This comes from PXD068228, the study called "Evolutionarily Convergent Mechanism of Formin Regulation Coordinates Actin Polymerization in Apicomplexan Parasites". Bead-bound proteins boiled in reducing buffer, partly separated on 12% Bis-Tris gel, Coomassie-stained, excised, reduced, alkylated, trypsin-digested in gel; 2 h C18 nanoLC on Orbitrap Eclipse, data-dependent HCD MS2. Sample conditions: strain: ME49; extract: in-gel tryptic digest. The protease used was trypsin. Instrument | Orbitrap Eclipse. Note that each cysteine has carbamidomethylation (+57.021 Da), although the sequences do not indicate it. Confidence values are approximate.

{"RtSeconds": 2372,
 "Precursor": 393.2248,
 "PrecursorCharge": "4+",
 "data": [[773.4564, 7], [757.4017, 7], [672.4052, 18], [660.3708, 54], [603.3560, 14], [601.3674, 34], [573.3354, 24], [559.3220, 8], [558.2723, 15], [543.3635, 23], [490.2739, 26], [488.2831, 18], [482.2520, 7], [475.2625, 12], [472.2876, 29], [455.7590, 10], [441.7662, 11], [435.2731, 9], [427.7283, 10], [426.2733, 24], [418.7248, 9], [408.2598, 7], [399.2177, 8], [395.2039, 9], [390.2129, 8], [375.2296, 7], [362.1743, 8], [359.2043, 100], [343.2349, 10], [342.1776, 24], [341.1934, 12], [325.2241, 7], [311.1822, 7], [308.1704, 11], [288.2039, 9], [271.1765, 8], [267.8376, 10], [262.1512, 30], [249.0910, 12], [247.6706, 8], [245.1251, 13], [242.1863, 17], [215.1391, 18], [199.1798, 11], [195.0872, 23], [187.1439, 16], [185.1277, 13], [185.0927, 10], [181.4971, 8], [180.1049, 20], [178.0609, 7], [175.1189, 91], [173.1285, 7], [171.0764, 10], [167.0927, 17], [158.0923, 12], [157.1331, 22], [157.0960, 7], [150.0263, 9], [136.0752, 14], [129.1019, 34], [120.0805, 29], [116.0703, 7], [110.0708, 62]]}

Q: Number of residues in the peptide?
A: 14 amino acid residues.

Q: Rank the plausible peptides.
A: KLTM(ox)LLGHSTLPSR
Estimated confidence: almost certain, 99%

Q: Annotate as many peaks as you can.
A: 359.2043: y3, 175.1189: y1, 110.0708: imm(H), 660.3708: y6, 262.1512: y2, 472.2876: y4, 490.2739: b4, 573.3354: y5, 426.2733: b4-CH4SO, 342.1776: y3-NH3, 195.0872: GH internal, 180.1049: y3 2+, 215.1391: LT internal, 242.1863: b2, 167.0927: GH-CO internal, 187.1439: LT-CO internal, 603.3560: b5, 245.1251: y2-NH3, 341.1934: y3-H2O, 158.0923: y1-NH3, 475.2625: y9-H2O 2+, 249.0910: TM(ox) internal, 308.1704: LGH internal, 185.0927: PS internal, 427.7283: y8 2+, 343.2349: b3, 455.7590: b8 2+, 395.2039: LGHS internal, 418.7248: y8-H2O 2+, 399.2177: y7 2+, 390.2129: y7-H2O 2+, 362.1743: LTM(ox) internal, 325.2241: b3-H2O, 157.0960: PS-CO internal, 773.4564: b7

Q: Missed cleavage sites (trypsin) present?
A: 1, on the C-terminal side of K1.

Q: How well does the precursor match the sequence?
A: Using the theoretical m/z of 393.2250, one obtains an error of -0.5 ppm.